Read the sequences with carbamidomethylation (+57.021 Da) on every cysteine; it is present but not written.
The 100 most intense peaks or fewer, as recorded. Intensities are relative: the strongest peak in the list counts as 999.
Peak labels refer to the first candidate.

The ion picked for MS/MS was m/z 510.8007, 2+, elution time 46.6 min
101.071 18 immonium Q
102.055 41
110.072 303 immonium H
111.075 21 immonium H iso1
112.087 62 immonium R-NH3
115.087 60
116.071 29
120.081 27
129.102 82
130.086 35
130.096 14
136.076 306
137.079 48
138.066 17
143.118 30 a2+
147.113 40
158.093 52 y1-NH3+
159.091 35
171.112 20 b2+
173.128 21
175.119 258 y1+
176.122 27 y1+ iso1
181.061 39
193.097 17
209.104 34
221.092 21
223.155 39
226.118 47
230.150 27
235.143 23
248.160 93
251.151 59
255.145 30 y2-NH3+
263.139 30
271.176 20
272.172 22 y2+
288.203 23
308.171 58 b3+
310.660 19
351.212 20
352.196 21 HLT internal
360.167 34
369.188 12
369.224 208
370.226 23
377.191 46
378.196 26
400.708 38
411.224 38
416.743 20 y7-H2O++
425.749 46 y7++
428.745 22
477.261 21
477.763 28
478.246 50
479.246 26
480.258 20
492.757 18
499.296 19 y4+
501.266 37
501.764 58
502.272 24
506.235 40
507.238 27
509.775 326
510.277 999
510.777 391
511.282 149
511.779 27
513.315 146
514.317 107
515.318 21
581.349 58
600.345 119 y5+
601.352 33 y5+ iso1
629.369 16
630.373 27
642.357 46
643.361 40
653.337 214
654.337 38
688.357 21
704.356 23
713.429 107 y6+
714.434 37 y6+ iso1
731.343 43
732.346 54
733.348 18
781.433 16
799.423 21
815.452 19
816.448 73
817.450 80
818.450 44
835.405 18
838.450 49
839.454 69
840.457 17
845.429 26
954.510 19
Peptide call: VAHLTVQPR [firm]
Precursor error: -0.7 ppm; Matched intensity: 20%; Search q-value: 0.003; Measured neutral mass: 1019.587 Da; Termini: one end was not made by the enzyme; Order not fixed by the main ion series: V1-A2, V6-Q7

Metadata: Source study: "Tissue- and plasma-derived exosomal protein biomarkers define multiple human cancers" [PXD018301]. Organisms in this study: Homo sapiens and Mus musculus. Exosomes from conditioned media were isolated by sequential centrifugation and 100,000 xg ultracentrifugation; proteins were reduced, alkylated, and digested with LysC/trypsin, desalted on C18, and analysed by nano-LC-MS/MS on Q Exactive instruments. Conditions of this sample: material: exosomes from cell culture supernatant; extract: sequential ultracentrifugation, tryptic digest. Enzyme used for proteolysis: trypsin. Fragmentation was carried out by HCD.